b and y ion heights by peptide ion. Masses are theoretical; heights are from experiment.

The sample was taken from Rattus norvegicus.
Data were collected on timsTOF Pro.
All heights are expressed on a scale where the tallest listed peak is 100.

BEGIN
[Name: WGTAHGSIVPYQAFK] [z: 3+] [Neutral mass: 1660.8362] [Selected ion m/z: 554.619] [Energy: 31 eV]
294.1812 (67) = y2
365.2183 (59) = y3
377.2001 (73) = y6^2+
493.2769 (21) = y4
610.2732 (21) = b6
656.3402 (45) = y5
697.3052 (54) = b7
738.3857 (71) = y14^2+
753.3930 (40) = y6
810.3893 (78) = b8
852.4614 (45) = y7
909.4577 (12) = b9
965.5455 (100) = y8
1109.5990 (19) = y10
END

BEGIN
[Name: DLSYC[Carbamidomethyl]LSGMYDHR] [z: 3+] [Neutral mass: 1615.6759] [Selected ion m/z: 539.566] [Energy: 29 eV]
229.1183 (14) = b2
312.1779 (41) = y2
427.2048 (51) = y3
569.7421 (57) = y9^2+
590.2681 (34) = y4
639.2443 (80) = b5
651.2737 (83) = y10^2+
694.7897 (77) = y11^2+
721.3086 (40) = y5
778.3301 (27) = y6
865.3621 (100) = y7
978.4462 (56) = y8
1138.4768 (44) = y9
END

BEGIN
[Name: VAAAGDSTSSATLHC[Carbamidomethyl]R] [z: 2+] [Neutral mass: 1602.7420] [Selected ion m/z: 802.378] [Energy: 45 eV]
242.1499 (98) = b3
313.1870 (100) = b4
472.2085 (52) = y3
485.2354 (90) = b6
572.2675 (46) = b7
585.2926 (83) = y4
673.3151 (91) = b8
686.3403 (72) = y5
757.3774 (27) = y6
844.4094 (81) = y7
931.4414 (54) = y8
1032.4891 (30) = y9
1119.5211 (47) = y10
1234.5481 (75) = y11
1291.5696 (53) = y12
1362.6067 (32) = y13
1433.6438 (49) = y14
END

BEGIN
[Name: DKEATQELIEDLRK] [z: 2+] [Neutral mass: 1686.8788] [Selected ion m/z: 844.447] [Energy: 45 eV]
373.1718 (81) = b3
416.2980 (100) = y3
444.2089 (51) = b4
673.3151 (12) = b6
773.4516 (49) = y6
886.5356 (81) = y7
915.4418 (57) = b8
1143.6368 (46) = y9
1244.6844 (83) = y10
1444.7642 (12) = y12
END